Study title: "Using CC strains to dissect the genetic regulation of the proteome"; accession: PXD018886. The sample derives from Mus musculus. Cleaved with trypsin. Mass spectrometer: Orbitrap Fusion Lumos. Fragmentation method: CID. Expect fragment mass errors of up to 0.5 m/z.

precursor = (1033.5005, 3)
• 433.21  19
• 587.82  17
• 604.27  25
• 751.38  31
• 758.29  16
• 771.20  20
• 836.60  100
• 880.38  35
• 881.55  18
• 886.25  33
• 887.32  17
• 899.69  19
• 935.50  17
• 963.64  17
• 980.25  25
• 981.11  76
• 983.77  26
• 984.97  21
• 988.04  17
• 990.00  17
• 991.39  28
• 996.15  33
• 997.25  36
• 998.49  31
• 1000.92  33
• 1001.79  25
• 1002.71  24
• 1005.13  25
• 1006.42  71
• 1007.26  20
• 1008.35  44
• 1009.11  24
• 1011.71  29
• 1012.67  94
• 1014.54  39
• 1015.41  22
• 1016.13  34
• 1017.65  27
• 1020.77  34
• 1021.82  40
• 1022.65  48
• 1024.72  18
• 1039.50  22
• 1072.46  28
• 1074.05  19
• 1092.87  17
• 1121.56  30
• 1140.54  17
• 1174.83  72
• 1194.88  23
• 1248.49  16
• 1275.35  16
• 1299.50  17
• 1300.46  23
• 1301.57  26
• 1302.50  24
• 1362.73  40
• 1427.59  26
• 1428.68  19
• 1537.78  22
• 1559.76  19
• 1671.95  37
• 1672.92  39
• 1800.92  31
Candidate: (tmt)-SVNLDQWTQEQIQC(cam)MQEM(ox)GNGK(tmt)
Est. probability: 99%
Other possibilities: none found
Elemental formula: C123[13C]8H210N34[15N]2O44S3
Theoretical neutral mass: 3097.4673 Da
Explained intensity: 40%
Bond coverage: 13 of 21
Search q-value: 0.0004
Protein: Stromal membrane-associated protein 2 (Smap2, Q7TN29)
Position in protein: 67-88
Protein's organism: Mus musculus
Neutral mass: 3097.480 Da
Residues whose order the peaks leave open: S1-D5, E10-I12, G19-N20, G21-K22
Fragment annotation: 433.21: y2 | 604.27: y4 | 751.38: y5 | 758.29: b5 | 771.20: y11++ or b11-H2O++ | 836.60: b12++ | 880.38: y6 | 881.55: y6 13C | 886.25: b6 | 887.32: b6 13C | 899.69: y13++ | 963.64: y14++ | 980.25: b14++ | 991.39: y7-NH3 | 1005.13: y15-H2O++ | 1008.35: y7 | 1072.46: b7 | 1174.83: b17++ | 1248.49: b18++ | 1299.50: y9 | 1301.57: b9 | 1302.50: b9 13C | 1427.59: y10 | 1428.68: y10 13C | 1671.95: b12 | 1672.92: b12 13C